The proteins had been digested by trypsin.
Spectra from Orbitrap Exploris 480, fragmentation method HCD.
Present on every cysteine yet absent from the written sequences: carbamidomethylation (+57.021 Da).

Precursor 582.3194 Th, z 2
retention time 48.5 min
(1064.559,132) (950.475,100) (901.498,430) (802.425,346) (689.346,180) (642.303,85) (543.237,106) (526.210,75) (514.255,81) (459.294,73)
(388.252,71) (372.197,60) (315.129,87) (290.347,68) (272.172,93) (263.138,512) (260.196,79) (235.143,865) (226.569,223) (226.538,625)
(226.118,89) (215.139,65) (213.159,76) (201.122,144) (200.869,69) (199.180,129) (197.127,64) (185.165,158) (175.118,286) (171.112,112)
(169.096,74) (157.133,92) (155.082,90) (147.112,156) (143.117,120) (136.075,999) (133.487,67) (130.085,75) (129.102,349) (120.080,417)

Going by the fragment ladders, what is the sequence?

The neutral mass is 1162.624 Da for the 2+ precursor at m/z 582.3194.

y ions: C-terminus first, starting mass water plus a proton (19.018):
y1 147.112: +128.094 = K
y2 260.196: +113.084 = L/I
y3 388.252: +128.056 = Q
y4 459.294: +71.042 = A
y6 689.346: +230.052 = a gap consistent with D + D
y7 802.425: +113.079 = L/I
y8 901.498: +99.073 = V
y9 1064.559: +163.061 = Y
From the final y ion to the whole peptide (MH+): 99.07 = V

Putting the steps together: VYVL(230.052 Da)AQLK. This is not a full sequence. L is written for L/I.

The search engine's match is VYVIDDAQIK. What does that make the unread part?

230.052 Da is DD, whose residues add up to 230.054.
Peptide mass: 1162.623 Da (calculated).

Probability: 99%
Ion assignments: y1 at 147.112; y2 at 260.196; y3 at 388.252; y4 at 459.294; y6 at 689.346; y7 at 802.425; y8 at 901.498; y9 at 1064.559; b2 at 263.138; y1-H2O at 129.102; y1-NH3 at 130.085; a2 at 235.143; internal VI-CO at 185.165; internal VI at 213.159; internal DAQ at 315.129; imm. Y at 136.075